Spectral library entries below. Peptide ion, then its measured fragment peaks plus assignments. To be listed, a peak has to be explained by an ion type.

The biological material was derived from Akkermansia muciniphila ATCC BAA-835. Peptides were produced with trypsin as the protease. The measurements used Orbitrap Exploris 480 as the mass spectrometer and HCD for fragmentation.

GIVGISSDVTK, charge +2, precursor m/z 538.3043
'129.1020','90' = y1-H2O
'143.1177','569' = a2
'147.1133','37' = y1
'171.1125','358' = b2
'248.1598','84' = y2
'270.1828','90' = b3
'290.0991','38' = SSD internal
'299.2078','67' = a4
'327.2038','134' = b4
'347.2287','81' = y3
'375.2041','35' = y7++
'389.1674','32' = SSDV internal
'453.2495','48' = y9++
'462.2558','35' = y4
'549.2892','122' = y5
'618.3038','35' = y6-H2O
'636.3202','631' = y6
'749.4050','210' = y7
'788.4188','43' = y8-H2O
'806.4248','999' = y8
'887.4844','27' = y9-H2O
'905.4952','381' = y9
Conf.: 99%